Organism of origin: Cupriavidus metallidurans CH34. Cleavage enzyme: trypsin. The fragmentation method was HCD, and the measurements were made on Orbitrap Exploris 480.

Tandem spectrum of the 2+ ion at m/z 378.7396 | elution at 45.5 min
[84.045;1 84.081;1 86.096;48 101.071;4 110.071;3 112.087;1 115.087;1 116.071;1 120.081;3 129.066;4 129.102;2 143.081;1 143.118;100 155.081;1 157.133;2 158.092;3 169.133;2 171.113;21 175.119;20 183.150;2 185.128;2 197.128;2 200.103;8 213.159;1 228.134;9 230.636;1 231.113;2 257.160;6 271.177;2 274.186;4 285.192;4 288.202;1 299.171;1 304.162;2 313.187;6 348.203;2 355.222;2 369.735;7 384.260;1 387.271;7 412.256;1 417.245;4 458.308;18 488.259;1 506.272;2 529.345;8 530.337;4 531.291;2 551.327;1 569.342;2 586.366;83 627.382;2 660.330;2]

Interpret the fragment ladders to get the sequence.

Precursor at m/z 378.7396 and 2+, hence neutral mass 755.465 Da.

Stepping through the y ions from the C-terminus, beginning from water plus a proton (19.018):
y1 175.119: +156.101 = R
y2 274.186: +99.067 = V
y3 387.271: +113.085 = L/I
y4 458.308: +71.037 = A
y5 529.345: +71.037 = A
y6 586.366: +57.021 = G
From the last y ion up to MH+: 170.11 = tentatively A + V, or G + L/I, order unknown

b series, N-terminal residue first, counted from a proton (1.007):
b2 171.113: +170.106 = tentatively A + V, or G + L/I, order unknown
b3 228.134: +57.021 = G
b4 299.171: +71.037 = A

Partial sequence: [170.106]GAALVR. I and L are not distinguished.

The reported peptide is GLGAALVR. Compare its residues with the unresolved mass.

GL weighs 170.106, for the gap of 170.106.
Total: 755.465 Da calculated, 755.465 Da from the precursor.

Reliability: confident, 99%
Annotation: 175.119 y1, 274.186 y2, 387.271 y3, 458.308 y4, 529.345 y5, 586.366 y6, 171.113 b2, 228.134 b3, 299.171 b4, 158.092 y1-NH3, 257.160 y2-NH3, 569.342 y6-NH3, 143.118 a2, 271.177 a4, 369.735 precursor-H2O²⁺, 101.071 internal-GA-CO, 115.087 internal-AA-CO, 129.066 internal-GA, 143.081 internal-AA, 157.133 internal-AL-CO, 185.128 internal-AL, 200.103 internal-GAA, 213.159 internal-LV, 313.187 internal-LGAA, 86.096 imm L/I, 112.087 imm R-NH3
Looks chimeric with: PIHASPLLER [z=3] - 304.162 y2, 348.203 b3, 417.245 y3, 506.272 b5, 627.382 y5